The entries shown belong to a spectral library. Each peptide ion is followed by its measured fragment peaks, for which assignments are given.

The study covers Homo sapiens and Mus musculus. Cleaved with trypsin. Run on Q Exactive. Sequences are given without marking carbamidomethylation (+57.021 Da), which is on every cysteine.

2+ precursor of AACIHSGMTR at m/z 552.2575
77.518 (0.09)
79.416 (0.08)
84.045 (0.12)
84.081 (0.52)
84.200 (0.09)
85.102 (0.13)
86.097 (0.22) <imm L/I>
91.057 (0.08)
99.835 (0.10)
101.071 (0.12)
110.071 (0.40) <imm H>
115.087 (0.20) <a2>
119.082 (0.20)
129.102 (1.00)
130.086 (0.10)
133.043 (0.27) <imm C(cam)>
147.113 (0.17)
167.055 (0.37)
171.113 (0.20)
175.119 (0.23) <y1>
209.103 (0.12)
221.085 (0.27)
223.063 (0.11)
223.083 (0.17)
225.043 (0.35)
226.041 (0.16)
230.113 (0.13)
239.094 (1.00)
241.092 (0.73)
245.481 (0.10)
295.105 (0.19)
297.100 (0.21)
299.061 (0.29)
300.060 (0.17)
301.061 (0.28)
303.112 (0.31) <b3>
344.664 (0.16) <y6^2+>
355.070 (0.27)
371.122 (0.24)
375.080 (0.10)
401.198 (0.12) <y7^2+>
434.551 (0.10)
458.246 (0.10)
464.232 (0.16) <y4>
472.712 (0.10) <y8-NH3^2+>
510.408 (0.11)
518.609 (0.17)
519.274 (0.15)
543.256 (0.17) <precursor-H2O^2+>
544.245 (0.14)
582.759 (0.12)
661.376 (0.14)
688.321 (0.49) <y6>
728.877 (0.19)
734.781 (0.10)
801.392 (0.11) <y7>
874.496 (0.11)
961.445 (0.11) <y8>
Assignment confidence: 0.98

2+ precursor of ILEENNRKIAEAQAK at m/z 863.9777
129.102 (0.47) <y1-H2O>
145.050 (0.15)
147.113 (0.10) <y1>
151.233 (0.08)
175.119 (0.15)
178.054 (0.34)
199.181 (0.25) <a2>
200.102 (0.13)
210.024 (0.50)
218.150 (0.20) <y2>
227.174 (0.20) <b2>
236.040 (0.12)
266.161 (0.19)
268.011 (0.10)
275.207 (0.24)
346.208 (0.13) <y3>
412.267 (0.23)
417.247 (0.36) <y4>
484.316 (0.09)
617.330 (0.17) <y6>
621.855 (0.13) <y11^2+>
633.978 (0.15)
655.642 (0.11)
659.302 (0.12)
678.380 (1.00)
686.374 (0.16) <y12^2+>
686.877 (0.17) <y12^2+ isotope>
700.391 (0.13)
713.321 (0.22)
720.869 (0.11)
727.323 (0.25)
755.413 (0.15) <b13^2+>
755.908 (0.26) <b13^2+ isotope>
756.840 (0.11)
782.408 (0.16) <b14-NH3^2+>
790.929 (0.18) <b14^2+>
791.357 (0.93)
800.405 (0.19)
815.433 (0.11)
825.347 (0.25)
842.411 (0.23)
847.399 (0.12)
854.960 (0.15) <precursor-H2O^2+>
855.460 (0.74) <precursor-NH3^2+>
855.950 (0.78)
997.551 (0.12) <b8>
1181.680 (0.15) <b10>
1241.932 (0.11)
1245.528 (0.17)
1288.575 (0.19)
1310.708 (0.29) <b11>
1316.571 (0.63)
1509.829 (0.16) <b13>
Assignment confidence: 0.99

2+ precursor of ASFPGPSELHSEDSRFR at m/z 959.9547
147.112 (0.03)
160.042 (0.05)
175.118 (0.12) <y1>
176.019 (0.08)
178.053 (0.37)
178.067 (0.04)
179.037 (0.04)
194.029 (0.08)
210.024 (1.00)
210.045 (0.05)
211.008 (0.03)
212.020 (0.08)
212.040 (0.07)
234.024 (0.05)
244.166 (0.03)
260.041 (0.06)
288.132 (0.03) <b3-H2O>
322.185 (0.04) <y2>
360.039 (0.11)
409.217 (0.03)
548.290 (0.03) <y4-NH3>
565.318 (0.26) <y4>
573.787 (0.04) <y9^2+>
593.059 (0.15)
593.970 (0.03)
609.785 (0.04)
653.352 (0.03)
680.351 (0.04) <y5>
702.883 (0.04)
721.828 (0.05) <y12-NH3^2+>
729.840 (0.03)
730.355 (0.05) <y12^2+>
750.344 (0.03) <y13-NH3^2+>
777.874 (0.04)
790.356 (0.03) <b15-H2O^2+>
798.875 (0.25) <y14-NH3^2+>
807.385 (0.41) <y14^2+>
859.879 (0.03)
868.431 (0.03) <b9-H2O>
872.419 (0.04) <y15-NH3^2+>
872.900 (0.04) <b16^2+>
876.493 (0.06)
880.920 (0.06) <y15^2+>
881.423 (0.10) <y15^2+ isotope>
887.430 (0.03)
916.437 (0.03)
929.935 (0.05)
939.437 (0.04)
942.442 (0.07)
942.926 (0.05)
944.944 (0.06)
950.947 (0.28) <precursor-H2O^2+>
951.448 (0.50) <precursor-NH3^2+>
995.492 (0.03) <a10>
1016.455 (0.05) <y8-NH3>
1023.483 (0.04) <b10>
1031.073 (0.04)
1033.481 (0.05) <y8>
1049.442 (0.04)
1147.572 (0.03)
1354.583 (0.11) <b13>
1668.933 (0.04)
1745.780 (0.04)
1762.759 (0.04)
Assignment confidence: 0.99